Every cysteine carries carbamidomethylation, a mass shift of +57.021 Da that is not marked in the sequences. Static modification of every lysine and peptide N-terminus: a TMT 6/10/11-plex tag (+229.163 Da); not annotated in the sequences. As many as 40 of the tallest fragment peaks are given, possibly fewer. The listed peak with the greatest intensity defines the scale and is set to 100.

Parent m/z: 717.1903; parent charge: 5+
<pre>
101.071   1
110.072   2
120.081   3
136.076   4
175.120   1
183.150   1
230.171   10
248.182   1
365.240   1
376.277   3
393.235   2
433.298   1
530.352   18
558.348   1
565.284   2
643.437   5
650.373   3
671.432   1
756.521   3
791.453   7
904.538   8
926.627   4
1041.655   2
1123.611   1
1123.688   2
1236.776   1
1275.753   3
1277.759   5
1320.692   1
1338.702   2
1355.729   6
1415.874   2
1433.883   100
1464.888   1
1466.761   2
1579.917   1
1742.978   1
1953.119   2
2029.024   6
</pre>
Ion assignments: 376.277: y1, 1123.688: y6, 1236.776: y7, 1464.888: y9, 1579.917: y10, 1742.978: y11, 1953.119: y13, 1123.611: b8, 1338.702: b10, 1466.761: b11, 1320.692: b10-H2O, 101.071: immonium Q, 110.072: immonium H, 120.081: immonium F, 136.076: immonium Y, 230.171: whole tag
Rank 1: AQQIHSQTSQQYPLYDLDLGKFGEK
Reliability: 0.90
Mods: only the fixed ones
Molecular formula: C153[13C]12H256N37[15N]3O48
Calculated mass: 3580.9134 Da
Error: +0.5 ppm
Cleavages seen: 10 of 24
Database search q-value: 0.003
Organism: Homo sapiens
Precursor neutral mass: 3580.915 Da
Order taken from the database: A1-T8, S9-Q10, P13-L14, L17-D18, G20-E24

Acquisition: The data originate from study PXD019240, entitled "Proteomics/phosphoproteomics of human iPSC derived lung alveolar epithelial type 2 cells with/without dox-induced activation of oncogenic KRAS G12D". The biological source of the sample is Homo sapiens. Recorded for this sample: strain: iPSC line with NKX2-1 GFP and SFTPC tdTomato reporters; material: iPSC-derived alveolar epithelial type 2 cells; genotype: doxycycline-inducible KRAS G12D in AAVS1; extract: whole proteome; tmt mix: doxycycline vs vehicle. The proteins had been digested by trypsin. Acquisition instrument: Q Exactive HF-X. Fragment peaks have been charge-reduced to 1+ wherever their charge could be determined.